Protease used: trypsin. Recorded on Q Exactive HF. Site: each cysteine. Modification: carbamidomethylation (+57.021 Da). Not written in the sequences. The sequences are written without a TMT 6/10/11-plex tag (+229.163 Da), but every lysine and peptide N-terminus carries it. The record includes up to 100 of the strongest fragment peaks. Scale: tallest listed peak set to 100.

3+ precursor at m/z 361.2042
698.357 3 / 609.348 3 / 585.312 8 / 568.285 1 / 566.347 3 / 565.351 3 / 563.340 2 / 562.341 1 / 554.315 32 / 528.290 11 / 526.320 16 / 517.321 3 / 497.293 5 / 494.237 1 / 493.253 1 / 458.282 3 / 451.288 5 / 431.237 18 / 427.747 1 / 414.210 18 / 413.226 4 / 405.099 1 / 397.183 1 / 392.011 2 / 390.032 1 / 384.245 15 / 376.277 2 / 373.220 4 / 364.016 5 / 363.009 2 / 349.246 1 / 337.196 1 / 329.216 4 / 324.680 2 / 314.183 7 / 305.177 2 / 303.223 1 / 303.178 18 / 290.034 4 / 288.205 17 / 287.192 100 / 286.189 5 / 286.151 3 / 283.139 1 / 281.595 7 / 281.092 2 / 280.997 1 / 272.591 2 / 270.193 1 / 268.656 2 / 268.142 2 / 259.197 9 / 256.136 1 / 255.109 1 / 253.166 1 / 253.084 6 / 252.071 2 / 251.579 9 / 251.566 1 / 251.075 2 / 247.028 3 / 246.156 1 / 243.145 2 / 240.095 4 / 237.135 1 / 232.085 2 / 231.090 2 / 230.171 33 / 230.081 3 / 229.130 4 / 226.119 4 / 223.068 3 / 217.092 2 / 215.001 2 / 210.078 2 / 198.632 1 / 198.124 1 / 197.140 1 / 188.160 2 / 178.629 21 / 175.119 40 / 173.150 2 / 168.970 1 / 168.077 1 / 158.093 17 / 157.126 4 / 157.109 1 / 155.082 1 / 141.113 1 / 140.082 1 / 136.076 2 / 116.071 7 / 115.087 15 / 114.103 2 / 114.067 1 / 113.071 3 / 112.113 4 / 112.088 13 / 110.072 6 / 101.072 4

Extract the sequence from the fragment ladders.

The 3+ precursor at m/z 361.2042 corresponds to a neutral mass of 1080.591 Da.

The y series is read from the C-terminus and starts from water plus a proton (19.018):
y1 175.119: +156.101 = R
y2 246.156: +71.037 = A
y3 303.178: +57.022 = G
y4 431.237: +128.059 = Q
y5 528.290: +97.053 = P
y6 585.312: +57.022 = G
y7 698.357: +113.045 = P(+15.99)
Remainder from the last y ion to MH+: 383.24 = a gap consistent with G + P, after taking off the terminal +229.16

Starting from a proton (1.007), the b series reads from the N-terminus:
b1 287.192: +286.185 = G with the terminal +229.16
b2 384.245: +97.053 = P
b3 497.293: +113.048 = P(+15.99)
b4 554.315: +57.022 = G

The spectrum matches GPP(ox)GPQGAR, whose calculated mass is 1080.588 Da.

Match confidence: 90%
Interpreted peaks: 175.119: y1, 246.156: y2, 303.178: y3, 431.237: y4, 528.290: y5, 585.312: y6, 698.357: y7, 287.192: b1, 384.245: b2, 497.293: b3, 554.315: b4, 157.109: y1-18, 158.093: y1-17, 229.130: y2-17, 286.151: y3-17, 413.226: y4-18, 414.210: y4-17, 256.136: y5-17^2, 568.285: y6-17, 259.197: a1, 526.320: a4, 155.082: internal-GP, 198.124: internal-PQ-28, 226.119: internal-PQ, 283.139: internal-GPQ, 101.072: immonium Q, 112.088: immonium R-17, 230.171: whole tag